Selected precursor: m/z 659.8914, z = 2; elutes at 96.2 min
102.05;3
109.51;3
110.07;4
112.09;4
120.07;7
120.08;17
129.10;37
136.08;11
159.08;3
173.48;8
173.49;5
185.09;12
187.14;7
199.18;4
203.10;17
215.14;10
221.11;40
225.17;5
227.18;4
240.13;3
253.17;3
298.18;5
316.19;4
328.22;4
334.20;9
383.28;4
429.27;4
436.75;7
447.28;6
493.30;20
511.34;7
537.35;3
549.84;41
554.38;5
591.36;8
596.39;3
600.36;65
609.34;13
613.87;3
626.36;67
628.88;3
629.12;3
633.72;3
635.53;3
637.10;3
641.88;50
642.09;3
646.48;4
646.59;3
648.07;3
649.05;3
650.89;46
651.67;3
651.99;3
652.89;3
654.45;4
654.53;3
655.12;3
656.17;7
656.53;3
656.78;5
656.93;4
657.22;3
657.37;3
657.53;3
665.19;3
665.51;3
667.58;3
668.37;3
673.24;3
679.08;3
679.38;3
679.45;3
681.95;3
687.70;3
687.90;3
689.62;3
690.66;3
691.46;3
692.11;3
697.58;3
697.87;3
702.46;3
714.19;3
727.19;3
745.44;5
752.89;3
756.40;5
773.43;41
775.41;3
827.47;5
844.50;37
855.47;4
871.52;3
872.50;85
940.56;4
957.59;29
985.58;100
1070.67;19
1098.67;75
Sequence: RLIQDFVLLTT, 99%
Mods: none
Chemical formula: C61H103N15O17
Calculated monoisotopic mass: 1317.7656 Da
Mass error: +2.0 ppm
Backbone bonds with an ion: 8 of 10
From protein: SH3 domain-binding protein 4 (SH3BP4, Q9P0V3)
Observed mass: 1317.768 Da
Fragment annotation:
120.07	y1
221.11	y2
334.20	y3
447.28	y4
383.28	b3
511.34	b4
626.36	b5
773.43	b6
872.50	b7
436.75	b7²⁺
985.58	b8
493.30	b8²⁺
1098.67	b9
549.84	b9²⁺
600.36	b10²⁺
102.05	y1-H2O
203.10	y2-H2O
316.19	y3-H2O
429.27	y4-H2O
253.17	b2-NH3
609.34	b5-NH3
756.40	b6-NH3
855.47	b7-NH3
591.36	b10-H2O²⁺
745.44	a6
844.50	a7
957.59	a8
1070.67	a9
650.89	precursor-H2O²⁺
187.14	int LT-CO
199.18	int LI-CO
215.14	int LT
227.18	int LI
328.22	int LLT
112.09	immonium R-NH3
120.08	immonium F

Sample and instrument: The sample analysed here came from Homo sapiens. Peptides analyzed as is, no protease digest. Mass spectrometer: Orbitrap Fusion. Fragmentation method: HCD.